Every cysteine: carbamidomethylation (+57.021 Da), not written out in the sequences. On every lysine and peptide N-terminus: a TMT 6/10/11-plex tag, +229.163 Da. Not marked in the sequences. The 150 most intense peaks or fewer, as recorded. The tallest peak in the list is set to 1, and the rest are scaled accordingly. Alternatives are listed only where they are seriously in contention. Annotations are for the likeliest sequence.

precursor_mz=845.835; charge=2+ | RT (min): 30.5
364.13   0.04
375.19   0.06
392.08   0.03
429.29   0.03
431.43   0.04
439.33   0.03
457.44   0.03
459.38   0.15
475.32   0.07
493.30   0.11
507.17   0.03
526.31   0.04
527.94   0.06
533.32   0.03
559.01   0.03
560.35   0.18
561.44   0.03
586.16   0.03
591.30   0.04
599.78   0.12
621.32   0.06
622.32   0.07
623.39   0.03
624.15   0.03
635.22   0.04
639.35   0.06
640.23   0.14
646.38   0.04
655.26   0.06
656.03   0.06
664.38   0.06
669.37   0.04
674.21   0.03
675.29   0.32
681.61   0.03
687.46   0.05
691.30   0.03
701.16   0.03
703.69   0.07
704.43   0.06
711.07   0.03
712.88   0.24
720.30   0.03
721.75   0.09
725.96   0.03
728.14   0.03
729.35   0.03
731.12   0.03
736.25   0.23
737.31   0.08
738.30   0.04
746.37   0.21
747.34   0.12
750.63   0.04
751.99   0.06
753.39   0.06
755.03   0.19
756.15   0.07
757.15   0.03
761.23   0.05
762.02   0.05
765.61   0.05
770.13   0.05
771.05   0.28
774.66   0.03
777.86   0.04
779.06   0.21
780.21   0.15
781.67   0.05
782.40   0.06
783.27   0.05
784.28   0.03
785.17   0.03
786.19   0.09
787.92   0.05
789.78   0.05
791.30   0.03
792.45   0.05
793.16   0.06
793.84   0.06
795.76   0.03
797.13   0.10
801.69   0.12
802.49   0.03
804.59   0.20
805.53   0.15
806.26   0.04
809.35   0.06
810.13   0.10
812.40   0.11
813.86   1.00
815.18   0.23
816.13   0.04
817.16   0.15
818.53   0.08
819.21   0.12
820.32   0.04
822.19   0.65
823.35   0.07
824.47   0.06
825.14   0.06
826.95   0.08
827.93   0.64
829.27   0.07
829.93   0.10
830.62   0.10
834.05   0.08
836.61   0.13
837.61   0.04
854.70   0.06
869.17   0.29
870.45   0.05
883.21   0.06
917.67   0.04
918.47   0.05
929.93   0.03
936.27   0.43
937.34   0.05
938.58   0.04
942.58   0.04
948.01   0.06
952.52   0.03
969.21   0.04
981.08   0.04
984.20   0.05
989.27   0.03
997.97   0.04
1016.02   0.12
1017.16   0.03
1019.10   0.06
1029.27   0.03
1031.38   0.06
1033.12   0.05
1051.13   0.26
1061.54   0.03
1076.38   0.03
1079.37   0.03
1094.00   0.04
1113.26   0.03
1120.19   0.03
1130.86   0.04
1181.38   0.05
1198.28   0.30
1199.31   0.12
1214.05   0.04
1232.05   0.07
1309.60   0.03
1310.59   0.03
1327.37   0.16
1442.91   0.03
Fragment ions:
y5: 640.23
y6 +D: 755.03
y7 +N: 869.17
y8 +F: 1016.02
b3 +TQT: 560.35
b4 +D: 675.29
b5 +F: 822.19
b6 +N: 936.27
b7 +D: 1051.13
b8 +M[Oxidation]: 1198.28
b9 +E: 1327.37
b8-17: 1181.38
prec-18^2: 836.61
b3 M+1: 561.44
y6 M+1: 756.15
b5 M+1: 823.35
b6 M+1: 937.34
y8 M+1: 1017.16
b8 M+1: 1199.31
Possible sequences:
  TQTDFNDM[Oxidation]EDDD 0.99
Theoretical neutral mass: 1689.6515 Da
Matched intensity: 27%
Bond coverage: 7 of 11
Source protein: Importin-5 (IPO5, O00410)
Protein positions: 587-598
Species: Homo sapiens
Order taken from the database: T1-T3

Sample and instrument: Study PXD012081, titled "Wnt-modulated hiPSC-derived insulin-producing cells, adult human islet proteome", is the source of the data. Sample origin: Homo sapiens. The digesting enzyme was trypsin. Tandem mass spectra were obtained on Orbitrap Fusion by means of CID fragmentation. Low-resolution MS/MS; allow 0.5 m/z on fragment masses.